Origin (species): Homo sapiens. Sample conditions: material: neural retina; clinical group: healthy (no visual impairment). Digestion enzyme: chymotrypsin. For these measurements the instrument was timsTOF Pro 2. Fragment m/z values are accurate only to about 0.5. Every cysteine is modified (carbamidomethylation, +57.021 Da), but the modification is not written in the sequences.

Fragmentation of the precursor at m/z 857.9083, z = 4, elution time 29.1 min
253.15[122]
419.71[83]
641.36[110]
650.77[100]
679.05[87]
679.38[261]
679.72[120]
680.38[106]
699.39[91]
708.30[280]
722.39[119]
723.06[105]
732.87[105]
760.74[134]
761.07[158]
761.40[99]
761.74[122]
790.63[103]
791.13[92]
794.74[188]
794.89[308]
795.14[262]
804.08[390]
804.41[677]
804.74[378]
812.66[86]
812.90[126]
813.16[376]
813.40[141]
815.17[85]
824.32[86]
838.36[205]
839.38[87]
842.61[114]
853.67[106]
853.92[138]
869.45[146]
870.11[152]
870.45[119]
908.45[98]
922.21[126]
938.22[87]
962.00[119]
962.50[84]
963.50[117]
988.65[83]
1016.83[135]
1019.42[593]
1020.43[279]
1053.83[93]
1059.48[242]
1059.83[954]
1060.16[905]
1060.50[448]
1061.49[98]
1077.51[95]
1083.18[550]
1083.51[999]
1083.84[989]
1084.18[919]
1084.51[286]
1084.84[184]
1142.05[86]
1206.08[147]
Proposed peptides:
  VKKDQLGKNEEGAPQEGILEDMPVDPDNEAY (prob. 90%)
PTMs: none | Elemental formula: C146H230N38O55S | Calculated monoisotopic mass: 3427.6089 Da | Precursor error: -1.4 ppm | Intensity explained: 29% | Organism: Homo sapiens | Order taken from the database: V1-A13, P14-M22, V24-D25, P26-E29
Assigned peaks:
253.15[122] [y2]
419.71[83] [?]
641.36[110] [?]
650.77[100] [?]
679.05[87] [?]
679.38[261] [?]
679.72[120] [?]
680.38[106] [?]
699.39[91] [b13^2+]
708.30[280] [y6]
722.39[119] [?]
723.06[105] [?]
732.87[105] [?]
760.74[134] [?]
761.07[158] [?]
761.40[99] [?]
761.74[122] [?]
790.63[103] [?]
791.13[92] [?]
794.74[188] [?]
794.89[308] [?]
795.14[262] [?]
804.08[390] [?]
804.41[677] [b22^3+]
804.74[378] [?]
812.66[86] [?]
812.90[126] [?]
813.16[376] [?]
813.40[141] [?]
815.17[85] [?]
824.32[86] [?]
838.36[205] [?]
839.38[87] [?]
842.61[114] [?]
853.67[106] [precursor-H2O^4+]
853.92[138] [?]
869.45[146] [?]
870.11[152] [?]
870.45[119] [?]
908.45[98] [?]
922.21[126] [y8]
938.22[87] [?]
962.00[119] [?]
962.50[84] [?]
963.50[117] [?]
988.65[83] [?]
1016.83[135] [?]
1019.42[593] [y9]
1020.43[279] [y9 13C]
1053.83[93] [?]
1059.48[242] [?]
1059.83[954] [b29^3+]
1060.16[905] [?]
1060.50[448] [?]
1061.49[98] [?]
1077.51[95] [?]
1083.18[550] [?]
1083.51[999] [b30^3+]
1083.84[989] [?]
1084.18[919] [?]
1084.51[286] [?]
1084.84[184] [?]
1142.05[86] [?]
1206.08[147] [b22^2+]